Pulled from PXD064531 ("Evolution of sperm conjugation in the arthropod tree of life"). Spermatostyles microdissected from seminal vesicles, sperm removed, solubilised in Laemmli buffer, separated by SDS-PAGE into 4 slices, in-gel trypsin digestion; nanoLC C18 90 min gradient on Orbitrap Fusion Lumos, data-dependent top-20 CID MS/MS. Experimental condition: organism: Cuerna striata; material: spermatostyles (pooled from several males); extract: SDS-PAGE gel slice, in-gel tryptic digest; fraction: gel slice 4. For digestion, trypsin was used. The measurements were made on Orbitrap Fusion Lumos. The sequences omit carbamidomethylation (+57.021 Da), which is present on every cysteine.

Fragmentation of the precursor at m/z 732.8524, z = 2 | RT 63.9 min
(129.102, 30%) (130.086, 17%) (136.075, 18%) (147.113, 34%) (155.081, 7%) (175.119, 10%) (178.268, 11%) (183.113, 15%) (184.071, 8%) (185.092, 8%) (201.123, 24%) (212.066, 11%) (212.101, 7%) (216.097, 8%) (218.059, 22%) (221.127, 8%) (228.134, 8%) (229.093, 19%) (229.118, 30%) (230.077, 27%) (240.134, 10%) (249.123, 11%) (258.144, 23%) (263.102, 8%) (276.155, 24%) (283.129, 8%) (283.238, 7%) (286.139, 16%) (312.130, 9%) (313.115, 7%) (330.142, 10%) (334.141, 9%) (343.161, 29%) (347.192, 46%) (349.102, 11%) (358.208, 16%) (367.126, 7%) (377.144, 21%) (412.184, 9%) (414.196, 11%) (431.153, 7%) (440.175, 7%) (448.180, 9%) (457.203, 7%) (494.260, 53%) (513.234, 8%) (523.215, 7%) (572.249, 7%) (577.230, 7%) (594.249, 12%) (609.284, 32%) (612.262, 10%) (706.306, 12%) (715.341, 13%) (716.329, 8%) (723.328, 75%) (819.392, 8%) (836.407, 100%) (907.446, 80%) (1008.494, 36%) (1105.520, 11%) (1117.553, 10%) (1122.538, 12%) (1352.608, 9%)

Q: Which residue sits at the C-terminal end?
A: Lysine [K].

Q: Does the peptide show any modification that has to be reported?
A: Negative.

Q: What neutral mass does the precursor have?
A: The neutral mass is 1463.690 Da, from (m/z − 1.00728) × 2.

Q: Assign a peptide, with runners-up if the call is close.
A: LDNNTALNDFAEK
Certainty: confident, 99%

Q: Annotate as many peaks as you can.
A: [(129.102, "y1-H2O"), (130.086, "y1-NH3"), (147.113, "y1"), (201.123, "a2"), (216.097, "int NT"), (228.134, "int LN"), (229.093, "int NN"), (229.118, "b2"), (230.077, "int DN"), (258.144, "y2-H2O"), (263.102, "int DF"), (276.155, "y2"), (312.130, "int NNT-H2O"), (330.142, "int NNT"), (334.141, "int DFA"), (343.161, "b3"), (347.192, "y3"), (377.144, "int NDF"), (414.196, "int ALND"), (440.175, "b4-NH3"), (448.180, "int NDFA"), (457.203, "b4"), (494.260, "y4"), (609.284, "y5"), (612.262, "b6-NH3"), (706.306, "y6-NH3"), (723.328, "y6"), (819.392, "y7-NH3"), (836.407, "y7"), (907.446, "y8"), (1008.494, "y9"), (1105.520, "y10-NH3"), (1122.538, "y10")]